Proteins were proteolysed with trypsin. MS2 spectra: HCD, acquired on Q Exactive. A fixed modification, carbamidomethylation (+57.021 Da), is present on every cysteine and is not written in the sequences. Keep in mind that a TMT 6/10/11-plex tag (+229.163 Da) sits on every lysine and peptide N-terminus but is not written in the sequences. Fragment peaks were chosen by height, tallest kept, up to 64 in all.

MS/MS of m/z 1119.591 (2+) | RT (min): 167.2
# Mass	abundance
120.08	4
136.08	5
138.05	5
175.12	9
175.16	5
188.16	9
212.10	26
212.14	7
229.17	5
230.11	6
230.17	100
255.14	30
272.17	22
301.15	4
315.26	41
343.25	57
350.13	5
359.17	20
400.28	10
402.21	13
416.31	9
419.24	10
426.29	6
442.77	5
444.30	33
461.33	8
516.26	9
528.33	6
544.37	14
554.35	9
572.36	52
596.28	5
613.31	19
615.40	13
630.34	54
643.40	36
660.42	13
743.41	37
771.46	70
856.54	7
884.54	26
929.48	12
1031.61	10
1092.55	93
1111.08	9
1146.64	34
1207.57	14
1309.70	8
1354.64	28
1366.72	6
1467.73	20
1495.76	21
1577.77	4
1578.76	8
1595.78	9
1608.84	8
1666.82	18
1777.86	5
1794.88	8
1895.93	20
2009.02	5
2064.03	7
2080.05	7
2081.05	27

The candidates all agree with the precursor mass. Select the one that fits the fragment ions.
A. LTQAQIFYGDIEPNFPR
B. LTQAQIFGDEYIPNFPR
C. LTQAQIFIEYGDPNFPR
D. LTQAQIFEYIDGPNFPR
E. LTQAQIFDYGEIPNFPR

Candidate E: LTQAQIFDYGEIPNFPR. For the b and y ions, the match counts are 21 for A, 22 for B, 20 for C, 20 for D and 26 for E.

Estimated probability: 99%
Assigned peaks:
175.12  y1
272.17  y2
419.24  y3
630.34  y5
743.41  y6
929.48  y8
1092.55  y9
1207.57  y10
1354.64  y11
1467.73  y12
1595.78  y13
1666.82  y14
1794.88  y15
1895.93  y16
343.25  b1
444.30  b2
572.36  b3
643.40  b4
771.46  b5
884.54  b6
1031.61  b7
1146.64  b8
1309.70  b9
1366.72  b10
1495.76  b11
1608.84  b12
255.14  y2-NH3
402.21  y3-NH3
516.26  y4-NH3
613.31  y5-NH3
1577.77  y13-H2O
1578.76  y13-NH3
1777.86  y15-NH3
426.29  b2-H2O
554.35  b3-H2O
315.26  a1
416.31  a2
544.37  a3
615.40  a4
856.54  a6
1111.08  precursor-NH3 2+
212.10  internal PN
230.11  internal TQ
301.15  internal TQA
350.13  internal YGE
359.17  internal PNF
120.08  immonium F
136.08  immonium Y
230.17  tag ion